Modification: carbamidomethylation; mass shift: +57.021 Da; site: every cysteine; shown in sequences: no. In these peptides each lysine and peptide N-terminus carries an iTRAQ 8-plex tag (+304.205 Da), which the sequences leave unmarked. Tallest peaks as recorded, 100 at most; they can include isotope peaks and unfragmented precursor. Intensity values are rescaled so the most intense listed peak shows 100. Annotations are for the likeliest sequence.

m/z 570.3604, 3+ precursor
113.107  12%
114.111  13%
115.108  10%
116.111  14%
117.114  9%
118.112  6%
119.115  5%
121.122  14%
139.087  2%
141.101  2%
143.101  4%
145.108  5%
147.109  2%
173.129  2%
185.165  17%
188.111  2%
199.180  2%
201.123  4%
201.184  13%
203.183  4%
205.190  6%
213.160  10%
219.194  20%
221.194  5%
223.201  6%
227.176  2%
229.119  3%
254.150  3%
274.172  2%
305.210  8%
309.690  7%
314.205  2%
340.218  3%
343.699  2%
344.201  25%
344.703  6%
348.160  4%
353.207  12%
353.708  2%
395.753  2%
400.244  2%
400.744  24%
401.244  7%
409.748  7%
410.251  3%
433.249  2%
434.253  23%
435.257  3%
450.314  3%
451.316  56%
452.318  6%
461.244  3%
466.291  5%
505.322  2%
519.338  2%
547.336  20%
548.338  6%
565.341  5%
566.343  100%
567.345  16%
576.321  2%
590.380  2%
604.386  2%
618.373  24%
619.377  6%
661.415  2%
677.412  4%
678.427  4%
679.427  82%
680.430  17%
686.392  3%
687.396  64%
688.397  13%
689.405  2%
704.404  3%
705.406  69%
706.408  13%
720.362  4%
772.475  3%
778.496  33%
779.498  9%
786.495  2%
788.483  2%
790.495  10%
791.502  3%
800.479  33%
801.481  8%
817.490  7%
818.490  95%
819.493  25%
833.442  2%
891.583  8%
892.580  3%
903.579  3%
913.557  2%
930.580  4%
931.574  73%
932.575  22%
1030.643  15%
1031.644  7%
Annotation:
y1 +K: 451.316
y2 +D: 566.343
y3 +L: 679.427
y3++: 340.218
y4 +V: 778.496
y5 +L: 891.583
b1 +E: 434.253
b2 +I: 547.336
b3 +A: 618.373
b4 +S: 705.406
b5 +L: 818.490
b6 +L: 931.574
b7 +V: 1030.643
y3-H2O: 661.415
b4-H2O: 687.396
b5-H2O: 800.479
b6-H2O: 913.557
a2: 519.338
a3: 590.380
a4: 677.412
a5: 790.495
a6: 903.579
internal SL-CO: 173.129
internal LV-CO: 185.165
internal LL-CO: 199.180
internal SL: 201.123
internal LV: 213.160
internal LL: 227.176
internal LD: 229.119
internal SLL: 314.205
tag ion: 305.210
tag reporter: 113.107
tag reporter: 114.111
tag reporter: 115.108
tag reporter: 116.111
tag reporter: 117.114
tag reporter: 118.112
tag reporter: 119.115
tag reporter: 121.122
b1 M+1: 435.257
y1 M+1: 452.318
b2 M+1: 548.338
y2 M+1: 567.345
b3 M+1: 619.377
y3 M+1: 680.430
b4-H2O M+1: 688.397
b4-H2O M+2: 689.405
b4 M+1: 706.408
y4 M+1: 779.498
a5 M+1: 791.502
b5-H2O M+1: 801.481
b5 M+1: 819.493
y5 M+1: 892.580
b6 M+1: 932.575
b7 M+1: 1031.644
Likeliest peptide: EIASLLVLDK
Reliability: 99%
Formula: C64[13C]14H137N17[15N]2O22 | Precursor mass error: -0.1 ppm | Share of listed intensity explained: 81% | Protein match: AAA+ ATPase domain-containing protein (PHATRDRAFT_42728, B7FPB9) | Position in protein: 239-248 | Taxon: Phaeodactylum tricornutum | Measured neutral mass: 1708.059 Da | Order taken from the database: none

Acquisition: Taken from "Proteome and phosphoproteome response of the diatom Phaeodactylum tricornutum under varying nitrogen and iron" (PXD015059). Material from Phaeodactylum tricornutum was analysed. The sample: material: cells. Enzyme used for proteolysis: trypsin. Mass spectrometer: LTQ Orbitrap Velos.